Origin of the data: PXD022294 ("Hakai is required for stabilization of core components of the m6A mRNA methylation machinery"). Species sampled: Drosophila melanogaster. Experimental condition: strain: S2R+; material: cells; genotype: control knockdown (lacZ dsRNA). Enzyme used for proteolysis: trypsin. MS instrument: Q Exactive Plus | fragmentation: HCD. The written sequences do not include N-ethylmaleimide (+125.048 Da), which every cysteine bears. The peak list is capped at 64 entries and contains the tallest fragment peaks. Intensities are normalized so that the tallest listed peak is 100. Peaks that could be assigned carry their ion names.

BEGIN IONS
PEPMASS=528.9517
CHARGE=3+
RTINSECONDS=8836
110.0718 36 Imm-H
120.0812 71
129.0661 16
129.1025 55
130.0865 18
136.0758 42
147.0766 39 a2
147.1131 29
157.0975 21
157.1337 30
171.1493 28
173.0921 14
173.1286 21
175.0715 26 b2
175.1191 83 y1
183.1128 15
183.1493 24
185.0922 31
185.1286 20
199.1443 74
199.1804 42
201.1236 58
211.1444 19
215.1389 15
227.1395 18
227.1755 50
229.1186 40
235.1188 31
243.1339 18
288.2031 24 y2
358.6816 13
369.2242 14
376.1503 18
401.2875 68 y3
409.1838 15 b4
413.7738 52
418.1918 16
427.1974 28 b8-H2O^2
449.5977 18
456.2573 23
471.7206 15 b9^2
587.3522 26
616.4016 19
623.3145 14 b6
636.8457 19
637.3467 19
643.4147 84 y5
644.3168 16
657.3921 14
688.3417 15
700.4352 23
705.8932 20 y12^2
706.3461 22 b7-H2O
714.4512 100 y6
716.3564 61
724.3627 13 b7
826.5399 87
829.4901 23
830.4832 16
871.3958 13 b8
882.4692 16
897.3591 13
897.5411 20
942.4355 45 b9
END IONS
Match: SSPHLTTM(ox)ALELLR (confidence 99%)
PTMs: oxidation on M8 | Chemical formula: C68H117N19O22S | Calculated monoisotopic mass: 1583.8341 Da | Matched intensity: 32% | Bonds covered: 9 of 13 | Stretches of unproven order: P3-H4, L5-T6, L10-E11